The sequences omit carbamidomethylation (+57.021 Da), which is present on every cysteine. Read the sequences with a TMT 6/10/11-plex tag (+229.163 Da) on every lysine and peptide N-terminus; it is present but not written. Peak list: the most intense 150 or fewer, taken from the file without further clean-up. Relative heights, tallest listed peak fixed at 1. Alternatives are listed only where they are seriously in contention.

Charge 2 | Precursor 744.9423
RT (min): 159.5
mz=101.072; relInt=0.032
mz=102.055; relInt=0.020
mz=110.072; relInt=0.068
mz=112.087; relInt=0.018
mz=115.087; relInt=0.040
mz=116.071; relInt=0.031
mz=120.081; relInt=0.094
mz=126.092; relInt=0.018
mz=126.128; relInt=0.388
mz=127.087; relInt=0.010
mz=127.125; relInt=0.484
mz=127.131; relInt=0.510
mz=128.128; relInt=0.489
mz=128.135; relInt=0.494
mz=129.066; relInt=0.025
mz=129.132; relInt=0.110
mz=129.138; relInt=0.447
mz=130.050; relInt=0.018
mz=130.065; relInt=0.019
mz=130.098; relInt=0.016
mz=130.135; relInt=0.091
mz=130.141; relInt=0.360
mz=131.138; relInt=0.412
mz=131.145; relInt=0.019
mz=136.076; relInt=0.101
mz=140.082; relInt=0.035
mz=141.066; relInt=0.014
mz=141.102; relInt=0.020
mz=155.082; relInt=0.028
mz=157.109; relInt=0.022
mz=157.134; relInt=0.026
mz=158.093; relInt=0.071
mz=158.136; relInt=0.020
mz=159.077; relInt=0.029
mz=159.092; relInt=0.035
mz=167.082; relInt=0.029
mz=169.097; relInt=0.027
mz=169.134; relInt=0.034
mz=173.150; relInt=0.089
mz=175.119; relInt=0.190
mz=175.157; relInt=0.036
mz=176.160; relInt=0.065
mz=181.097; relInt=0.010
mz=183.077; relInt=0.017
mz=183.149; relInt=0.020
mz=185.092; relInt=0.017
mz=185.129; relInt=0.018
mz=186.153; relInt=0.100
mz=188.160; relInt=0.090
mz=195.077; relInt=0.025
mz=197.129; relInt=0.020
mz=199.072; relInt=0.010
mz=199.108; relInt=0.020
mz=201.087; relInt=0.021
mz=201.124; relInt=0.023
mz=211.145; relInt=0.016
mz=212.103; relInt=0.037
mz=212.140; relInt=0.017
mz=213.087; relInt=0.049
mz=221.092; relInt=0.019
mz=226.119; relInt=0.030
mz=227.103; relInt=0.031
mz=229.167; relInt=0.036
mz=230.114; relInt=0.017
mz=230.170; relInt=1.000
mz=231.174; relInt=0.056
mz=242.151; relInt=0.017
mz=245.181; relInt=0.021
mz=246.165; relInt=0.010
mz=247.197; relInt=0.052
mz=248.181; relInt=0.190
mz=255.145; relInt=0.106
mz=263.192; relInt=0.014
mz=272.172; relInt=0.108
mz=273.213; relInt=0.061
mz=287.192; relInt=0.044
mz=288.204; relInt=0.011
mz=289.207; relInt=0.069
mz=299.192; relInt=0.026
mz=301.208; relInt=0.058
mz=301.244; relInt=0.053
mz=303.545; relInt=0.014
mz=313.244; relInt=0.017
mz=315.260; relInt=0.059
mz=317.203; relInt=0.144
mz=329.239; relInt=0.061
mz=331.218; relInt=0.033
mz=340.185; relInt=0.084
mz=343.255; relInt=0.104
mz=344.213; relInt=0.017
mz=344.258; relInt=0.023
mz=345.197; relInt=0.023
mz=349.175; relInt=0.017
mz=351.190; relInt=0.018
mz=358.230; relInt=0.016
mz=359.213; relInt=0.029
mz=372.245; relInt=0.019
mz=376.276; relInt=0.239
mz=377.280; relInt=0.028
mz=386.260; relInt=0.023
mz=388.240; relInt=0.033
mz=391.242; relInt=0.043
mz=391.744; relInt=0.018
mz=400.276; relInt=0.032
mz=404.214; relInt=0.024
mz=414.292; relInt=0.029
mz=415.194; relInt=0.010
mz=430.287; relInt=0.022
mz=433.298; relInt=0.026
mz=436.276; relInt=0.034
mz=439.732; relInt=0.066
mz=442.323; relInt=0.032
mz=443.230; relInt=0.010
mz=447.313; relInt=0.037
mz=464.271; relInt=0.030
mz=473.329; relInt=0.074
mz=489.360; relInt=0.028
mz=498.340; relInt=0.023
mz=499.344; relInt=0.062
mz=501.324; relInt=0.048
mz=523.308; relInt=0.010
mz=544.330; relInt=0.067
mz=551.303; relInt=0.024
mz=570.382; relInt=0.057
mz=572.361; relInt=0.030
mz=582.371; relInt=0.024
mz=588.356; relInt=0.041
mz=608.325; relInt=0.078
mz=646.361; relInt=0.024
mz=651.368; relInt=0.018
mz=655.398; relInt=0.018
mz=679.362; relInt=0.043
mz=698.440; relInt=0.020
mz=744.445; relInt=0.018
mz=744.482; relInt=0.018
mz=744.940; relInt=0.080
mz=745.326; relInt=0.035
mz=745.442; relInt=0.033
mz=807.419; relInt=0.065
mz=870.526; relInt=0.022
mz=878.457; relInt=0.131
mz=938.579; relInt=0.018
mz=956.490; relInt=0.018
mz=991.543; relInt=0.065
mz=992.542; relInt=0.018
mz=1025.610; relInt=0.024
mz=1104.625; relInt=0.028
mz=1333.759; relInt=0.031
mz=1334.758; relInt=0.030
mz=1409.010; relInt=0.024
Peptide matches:
#1 SFSGAQAILIPR [99%]
Chemical formula: C65[13C]4H114N17[15N]O18; Error: +2.5 ppm; Bonds covered: 11 of 11; Source protein: UTP--glucose-1-phosphate uridylyltransferase (EHUX00137_LOCUS15581, A0A7S3S7B5); Termini: one end was not made by the enzyme; Order not shown by the fragments: none
Fragment annotation: 175.119: y(1) +R, 272.172: y(2) +P, 498.340: y(4) +LI, 938.579: y(9), 1025.610: y(10) +S, 317.203: b(1) +S, 464.271: b(2) +F, 551.303: b(3) +S, 608.325: b(4) +G, 679.362: b(5) +A, 807.419: b(6) +Q, 878.457: b(7) +A, 991.543: b(8) +I, 1104.625: b(9) +L, 157.109: y(1)-H2O, 158.093: y(1)-NH3, 255.145: y(2)-NH3, 289.207: a(1), 436.276: a(2), 523.308: a(3), 651.368: a(5), 744.940: prec++, 101.072: Imm-Q, 112.087: Imm-R-NH3, 120.081: Imm-F, 230.170: intact tag, 126.128: tag reporter, 127.125: tag reporter, 127.131: tag reporter, 128.128: tag reporter, 128.135: tag reporter, 129.132: tag reporter, 129.138: tag reporter, 130.135: tag reporter, 130.141: tag reporter, 131.138: tag reporter, 131.145: tag reporter, 231.174: intact tag iso1, 745.442: prec++ iso1, 992.542: b(8) iso1

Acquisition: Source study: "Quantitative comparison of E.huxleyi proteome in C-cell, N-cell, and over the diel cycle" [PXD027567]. The sample was prepared from Emiliania huxleyi. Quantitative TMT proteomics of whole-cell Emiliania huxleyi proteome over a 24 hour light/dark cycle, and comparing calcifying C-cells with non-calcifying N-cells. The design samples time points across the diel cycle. Proteolysis was carried out with trypsin. These are HCD spectra acquired on Q Exactive HF.